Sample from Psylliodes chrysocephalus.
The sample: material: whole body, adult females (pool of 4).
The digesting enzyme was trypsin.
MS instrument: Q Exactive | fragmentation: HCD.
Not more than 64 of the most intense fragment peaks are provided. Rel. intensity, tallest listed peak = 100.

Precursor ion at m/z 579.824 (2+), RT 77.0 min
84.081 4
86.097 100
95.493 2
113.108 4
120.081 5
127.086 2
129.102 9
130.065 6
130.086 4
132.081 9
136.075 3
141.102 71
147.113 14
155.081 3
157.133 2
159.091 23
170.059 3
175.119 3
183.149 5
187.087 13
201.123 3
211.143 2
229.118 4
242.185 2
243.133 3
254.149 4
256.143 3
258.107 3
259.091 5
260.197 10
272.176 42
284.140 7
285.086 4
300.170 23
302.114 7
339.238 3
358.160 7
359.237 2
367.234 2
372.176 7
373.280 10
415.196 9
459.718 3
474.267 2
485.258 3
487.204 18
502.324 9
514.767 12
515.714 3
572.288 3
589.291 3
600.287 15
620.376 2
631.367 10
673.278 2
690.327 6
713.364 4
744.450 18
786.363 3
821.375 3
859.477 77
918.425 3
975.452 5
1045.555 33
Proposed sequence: IWDLEELLK
Match confidence: near certain
Share of listed intensity explained: 68%
Bond coverage: 8 of 8
Source protein: Asparagine--tRNA ligase, cytoplasmic (PSYICH_LOCUS12245, A0A9P0D5D8)
Location: 482-490
Organism: Psylliodes chrysocephalus
Precursor neutral mass: 1157.633 Da
Residues the ladder does not order: none
Marked peaks: 86.097 = imm L/I, 859.477 = y7, 272.176 = a2, 1045.555 = y8, 159.091 = imm W, 300.170 = b2, 487.204 = internal DLEE, 744.450 = y6, 147.113 = y1, 514.767 = y8-NH3²⁺, 260.197 = y2, 631.367 = y5, 373.280 = y3, 502.324 = y4, 415.196 = b3, 129.102 = y1-H2O, 372.176 = internal LEE, 302.114 = internal WD, 358.160 = internal DLE, 259.091 = internal EE, 130.086 = y1-NH3, 84.081 = imm K-NH3, 229.118 = internal DL, 201.123 = internal DL-CO, 786.363 = b6, 243.133 = internal LE, 485.258 = internal LEEL, 242.185 = y2-H2O